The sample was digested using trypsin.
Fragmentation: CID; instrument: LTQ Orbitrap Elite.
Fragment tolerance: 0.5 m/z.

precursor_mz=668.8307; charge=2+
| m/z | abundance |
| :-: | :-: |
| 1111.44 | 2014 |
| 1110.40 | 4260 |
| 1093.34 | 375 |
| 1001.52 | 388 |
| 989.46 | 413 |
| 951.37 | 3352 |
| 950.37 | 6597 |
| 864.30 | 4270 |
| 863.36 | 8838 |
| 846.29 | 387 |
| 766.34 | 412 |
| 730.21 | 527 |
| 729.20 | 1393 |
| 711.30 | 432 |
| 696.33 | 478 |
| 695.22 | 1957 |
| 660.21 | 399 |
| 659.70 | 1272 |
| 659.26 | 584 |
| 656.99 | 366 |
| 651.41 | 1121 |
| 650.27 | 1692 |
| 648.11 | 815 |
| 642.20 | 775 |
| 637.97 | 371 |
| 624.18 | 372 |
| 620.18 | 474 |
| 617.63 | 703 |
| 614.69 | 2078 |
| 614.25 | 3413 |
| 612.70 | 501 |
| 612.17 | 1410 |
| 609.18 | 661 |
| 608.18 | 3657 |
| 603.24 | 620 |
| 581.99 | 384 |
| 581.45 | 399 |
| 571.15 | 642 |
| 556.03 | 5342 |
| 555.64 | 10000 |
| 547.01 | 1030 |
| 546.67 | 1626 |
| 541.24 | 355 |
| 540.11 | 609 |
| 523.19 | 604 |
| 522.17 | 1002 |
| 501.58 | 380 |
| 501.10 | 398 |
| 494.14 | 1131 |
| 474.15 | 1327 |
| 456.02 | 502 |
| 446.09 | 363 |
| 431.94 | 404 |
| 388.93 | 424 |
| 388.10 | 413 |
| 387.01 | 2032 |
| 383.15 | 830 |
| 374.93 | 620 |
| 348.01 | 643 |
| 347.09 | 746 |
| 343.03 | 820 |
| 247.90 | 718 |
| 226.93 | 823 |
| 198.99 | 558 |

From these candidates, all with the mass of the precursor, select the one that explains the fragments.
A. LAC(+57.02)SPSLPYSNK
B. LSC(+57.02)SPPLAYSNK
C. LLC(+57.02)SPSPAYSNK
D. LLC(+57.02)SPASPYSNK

The answer is D, LLC(+57.02)SPASPYSNK.

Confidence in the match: 0.99
Ion assignments: 608.18 is y5; 695.22 is y6; 766.34 is y7; 863.36 is y8; 950.37 is y9; 1110.40 is y10; 555.64 is y10²⁺; 612.17 is y11²⁺; 226.93 is b2; 387.01 is b3; 474.15 is b4; 571.15 is b5; 642.20 is b6; 729.20 is b7; 989.46 is b9; 494.14 is y4-NH3; 846.29 is y8-NH3; 1093.34 is y10-NH3; 546.67 is y10-H2O²⁺; 624.18 is b6-H2O; 711.30 is b7-H2O; 198.99 is a2; 446.09 is a4; 659.70 is p-H2O²⁺; 388.10 is b3 M+1; 609.18 is y5 M+1; 696.33 is y6 M+1; 730.21 is b7 M+1; 864.30 is y8 M+1; 951.37 is y9 M+1; 1111.44 is y10 M+1